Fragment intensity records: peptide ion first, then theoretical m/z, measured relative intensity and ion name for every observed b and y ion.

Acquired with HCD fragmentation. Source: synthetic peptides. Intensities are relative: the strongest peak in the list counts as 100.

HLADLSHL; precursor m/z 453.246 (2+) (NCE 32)
132.102=92 (y1)
251.150=100 (b2)
269.161=72 (y2)
322.187=5 (b3)
356.193=26 (y3)
387.698=11 (b7^2+)
437.214=24 (b4)
469.277=15 (y4)
550.298=17 (b5)
584.304=9 (y5)
637.330=54 (b6)
655.341=56 (y6)
768.425=28 (y7)

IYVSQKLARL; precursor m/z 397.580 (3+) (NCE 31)
277.155=13 (b2)
288.203=6 (y2)
300.713=6 (y5^2+)
359.240=37 (y3)
364.742=7 (y6^2+)
408.259=100 (y7^2+)
457.793=74 (y8^2+)
472.324=60 (y4)
530.319=4 (b9^2+)
539.324=68 (y9^2+)
600.419=52 (y5)
719.409=1 (b6)
728.478=18 (y6)
815.510=76 (y7)
914.578=4 (y8)

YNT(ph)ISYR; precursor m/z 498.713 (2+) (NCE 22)
175.119=10 (y1)
278.114=55 (b2)
338.182=11 (y2)
417.181=4 (y6^2+)
425.214=100 (y3)
459.128=26 (b3)
538.298=41 (y4)
572.212=4 (b4)
659.244=2 (b5)
719.312=28 (y5)
833.355=23 (y6)

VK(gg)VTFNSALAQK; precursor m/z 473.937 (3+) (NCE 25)
147.113=17 (y1)
230.150=14 (y4^2+)
265.668=3 (y5^2+)
275.171=11 (y2)
309.184=8 (y6^2+)
342.214=16 (b2)
346.208=55 (y3)
366.206=4 (y7^2+)
402.224=14 (b6^2+)
441.282=8 (b3)
445.740=20 (b7^2+)
459.293=100 (y4)
530.330=65 (y5)
542.330=37 (b4)
617.362=66 (y6)
660.867=9 (y11^2+)
689.398=55 (b5)
731.405=30 (y7)
803.441=20 (b6)
890.473=10 (b7)
961.510=12 (b8)

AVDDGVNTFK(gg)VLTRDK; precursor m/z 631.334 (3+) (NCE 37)
147.113=19 (y1)
171.113=62 (b2)
262.140=7 (y2)
286.140=9 (b3)
418.241=20 (y3)
487.293=6 (y7^2+)
519.289=53 (y4)
560.827=9 (y8^2+)
611.351=19 (y9^2+)
632.373=99 (y5)
668.373=30 (y10^2+)
731.441=100 (y6)
746.418=18 (y12^2+)
803.931=9 (y13^2+)
861.444=29 (y14^2+)
973.579=83 (y7)
1120.647=64 (y8)
1221.695=39 (y9)
1335.738=61 (y10)

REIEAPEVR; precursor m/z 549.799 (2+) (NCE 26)
175.119=14 (y1)
274.187=100 (y2)
286.151=2 (b2)
500.283=4 (y4)
528.278=15 (b4)
571.320=14 (y5)
599.315=10 (b5)
813.446=5 (y7)
825.410=96 (b7)
924.479=11 (b8)
942.489=10 (y8)